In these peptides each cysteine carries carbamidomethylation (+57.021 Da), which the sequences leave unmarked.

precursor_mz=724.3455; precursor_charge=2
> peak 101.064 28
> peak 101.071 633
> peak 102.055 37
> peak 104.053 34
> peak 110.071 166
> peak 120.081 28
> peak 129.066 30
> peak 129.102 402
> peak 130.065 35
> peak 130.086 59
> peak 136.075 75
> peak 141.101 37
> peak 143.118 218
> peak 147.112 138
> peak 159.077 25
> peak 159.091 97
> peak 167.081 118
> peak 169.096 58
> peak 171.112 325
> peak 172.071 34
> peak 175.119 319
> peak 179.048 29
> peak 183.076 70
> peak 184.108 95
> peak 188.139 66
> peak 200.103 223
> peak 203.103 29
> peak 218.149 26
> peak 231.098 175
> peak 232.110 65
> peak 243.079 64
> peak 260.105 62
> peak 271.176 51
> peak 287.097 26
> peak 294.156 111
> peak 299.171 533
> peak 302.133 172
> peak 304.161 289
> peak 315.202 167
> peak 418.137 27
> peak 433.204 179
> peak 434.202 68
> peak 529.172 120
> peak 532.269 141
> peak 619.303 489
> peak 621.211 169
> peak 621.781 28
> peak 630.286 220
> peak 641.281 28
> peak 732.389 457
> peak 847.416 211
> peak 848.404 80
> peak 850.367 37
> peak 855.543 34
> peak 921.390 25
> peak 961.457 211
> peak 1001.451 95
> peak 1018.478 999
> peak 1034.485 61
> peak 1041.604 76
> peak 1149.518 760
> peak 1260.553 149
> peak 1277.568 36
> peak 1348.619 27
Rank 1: VAQMGNDLSVEER - firm
PTMs: none
Calculated monoisotopic mass: 1446.6773 Da
Precursor error: -0.6 ppm
Intensity explained: 69%
Bond coverage: 12 of 12
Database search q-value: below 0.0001
Peak annotations: 1018.478 y9, 1149.518 y10, 101.071 imm(Q), 299.171 b3, 619.303 y5, 732.389 y6, 171.112 b2, 175.119 y1, 304.161 y2, 200.103 internal AQ, 630.286 y11-H2O++, 143.118 a2, 961.457 y8, 847.416 y7, 433.204 y3, 1260.553 y11-NH3, 532.269 y4, 1001.451 y9-NH3, 232.110 internal QM-CO, 260.105 internal QM, 271.176 a3, 102.055 imm(E), 1277.568 y11, 104.053 imm(M), 172.071 internal GN, 418.137 internal MGND, 1348.619 y12, 287.097 internal GND

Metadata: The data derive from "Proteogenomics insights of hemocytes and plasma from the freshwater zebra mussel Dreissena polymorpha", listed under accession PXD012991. In terms of species, the sample is from Dreissena polymorpha. Digested with trypsin. Source instrument: Q Exactive.